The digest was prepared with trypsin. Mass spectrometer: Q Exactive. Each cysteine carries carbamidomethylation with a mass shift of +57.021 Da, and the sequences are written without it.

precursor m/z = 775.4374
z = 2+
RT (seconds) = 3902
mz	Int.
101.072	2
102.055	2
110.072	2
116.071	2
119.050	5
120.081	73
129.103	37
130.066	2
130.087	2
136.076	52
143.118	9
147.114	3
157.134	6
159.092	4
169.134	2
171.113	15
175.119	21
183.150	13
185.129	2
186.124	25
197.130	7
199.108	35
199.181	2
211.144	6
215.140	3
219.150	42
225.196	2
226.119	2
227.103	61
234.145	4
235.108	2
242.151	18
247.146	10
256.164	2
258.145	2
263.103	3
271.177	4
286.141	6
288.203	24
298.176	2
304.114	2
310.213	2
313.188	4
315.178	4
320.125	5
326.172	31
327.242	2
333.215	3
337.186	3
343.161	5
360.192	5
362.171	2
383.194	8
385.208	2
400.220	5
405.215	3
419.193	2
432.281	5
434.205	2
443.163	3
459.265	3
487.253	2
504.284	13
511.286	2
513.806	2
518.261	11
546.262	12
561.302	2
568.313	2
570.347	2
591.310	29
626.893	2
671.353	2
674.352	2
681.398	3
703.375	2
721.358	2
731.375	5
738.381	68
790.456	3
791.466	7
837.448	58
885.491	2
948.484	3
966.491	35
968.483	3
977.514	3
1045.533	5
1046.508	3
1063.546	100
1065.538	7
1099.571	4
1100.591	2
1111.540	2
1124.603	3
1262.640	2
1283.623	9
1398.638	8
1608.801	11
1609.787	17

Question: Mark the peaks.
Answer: 102.055 Imm-E; 120.081 Imm-F; 129.103 y1-H2O; 130.087 y1-NH3; 136.076 Imm-Y; 143.118 a2; 147.114 y1; 171.113 b2; 234.145 y2; 242.151 b3; 333.215 y3; 432.281 y4; 791.466 y7; 1100.591 b11-H2O; 1124.603 y10

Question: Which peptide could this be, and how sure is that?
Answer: GLALAFGEPVYVVSK (very strong)
Likely co-fragmented peptide: VFDGLGKPIDGYPEVFSSELR (3+, m/z 775.73): 175.119 y1; 247.146 b2; 288.203 y2; 362.171 b3; 419.193 b4; 591.310 y5; 738.381 y6; 837.448 y7; 966.491 y8; 1063.546 y9; 1262.640 b12; 1283.623 y11; 1608.801 y14